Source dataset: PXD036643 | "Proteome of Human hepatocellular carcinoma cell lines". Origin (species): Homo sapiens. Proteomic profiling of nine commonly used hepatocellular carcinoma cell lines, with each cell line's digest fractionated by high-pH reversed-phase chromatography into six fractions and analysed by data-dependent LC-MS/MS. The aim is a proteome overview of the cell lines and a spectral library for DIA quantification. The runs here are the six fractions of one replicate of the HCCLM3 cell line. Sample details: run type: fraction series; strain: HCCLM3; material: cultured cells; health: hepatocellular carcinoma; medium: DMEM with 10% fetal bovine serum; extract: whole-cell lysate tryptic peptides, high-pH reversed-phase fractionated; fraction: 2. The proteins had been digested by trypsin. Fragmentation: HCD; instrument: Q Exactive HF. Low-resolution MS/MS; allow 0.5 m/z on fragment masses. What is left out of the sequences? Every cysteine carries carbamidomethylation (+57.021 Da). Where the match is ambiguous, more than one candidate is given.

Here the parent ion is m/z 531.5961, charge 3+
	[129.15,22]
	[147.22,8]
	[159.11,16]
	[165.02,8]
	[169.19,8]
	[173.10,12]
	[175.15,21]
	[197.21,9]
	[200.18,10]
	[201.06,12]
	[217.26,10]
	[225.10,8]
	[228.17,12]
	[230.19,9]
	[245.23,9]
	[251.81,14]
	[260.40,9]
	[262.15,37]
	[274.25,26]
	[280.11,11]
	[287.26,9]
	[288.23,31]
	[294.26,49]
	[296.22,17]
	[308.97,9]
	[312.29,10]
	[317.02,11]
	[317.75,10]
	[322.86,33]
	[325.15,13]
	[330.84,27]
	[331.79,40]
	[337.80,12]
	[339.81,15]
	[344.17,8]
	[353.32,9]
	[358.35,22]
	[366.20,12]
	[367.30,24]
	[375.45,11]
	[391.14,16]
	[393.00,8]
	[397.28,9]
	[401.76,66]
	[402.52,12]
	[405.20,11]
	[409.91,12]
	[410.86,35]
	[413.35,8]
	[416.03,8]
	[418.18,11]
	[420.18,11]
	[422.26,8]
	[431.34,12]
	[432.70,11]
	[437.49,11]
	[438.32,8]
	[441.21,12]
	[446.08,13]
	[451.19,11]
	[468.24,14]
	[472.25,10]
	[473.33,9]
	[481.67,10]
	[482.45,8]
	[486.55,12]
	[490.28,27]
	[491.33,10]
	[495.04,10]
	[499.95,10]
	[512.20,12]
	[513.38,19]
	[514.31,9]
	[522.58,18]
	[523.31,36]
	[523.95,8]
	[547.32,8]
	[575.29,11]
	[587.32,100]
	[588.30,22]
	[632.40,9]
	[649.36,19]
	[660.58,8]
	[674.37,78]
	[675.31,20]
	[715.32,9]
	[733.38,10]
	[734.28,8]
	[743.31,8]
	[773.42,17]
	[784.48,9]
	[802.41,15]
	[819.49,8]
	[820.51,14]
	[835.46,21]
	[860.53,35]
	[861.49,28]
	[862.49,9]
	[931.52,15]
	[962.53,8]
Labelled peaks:
- 175.15: y1
- 262.15: y2
- 391.14: y3
- 490.28: y4
- 587.32: y5
- 294.26: y5²⁺
- 674.37: y6
- 773.42: y7
- 860.53: y8
- 931.52: y9
- 280.11: b3
- 575.29: b6
- 288.23: b6²⁺
- 331.79: b7²⁺
- 733.38: b8
- 410.86: b9²⁺
- 472.25: y4-H2O
- 420.18: b5-H2O
- 802.41: b9-H2O
- 367.30: b8²⁺ or b4
- 401.76: b13³⁺ or b9-H2O²⁺
- 491.33: y4 isotope
- 588.30: y5 isotope
- 675.31: y6 isotope
Top candidate: AAHSAHSASVSPVESR
Est. probability: 99%
PTMs: none | Intensity explained: 43% | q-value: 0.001 | From protein: Splicing factor, suppressor of white-apricot homolog (SFSWAP, Q12872) | Residues: 883-898 | Peptide ends: one end was not made by the enzyme | Residues the ladder does not order: A1-H3, S4-H6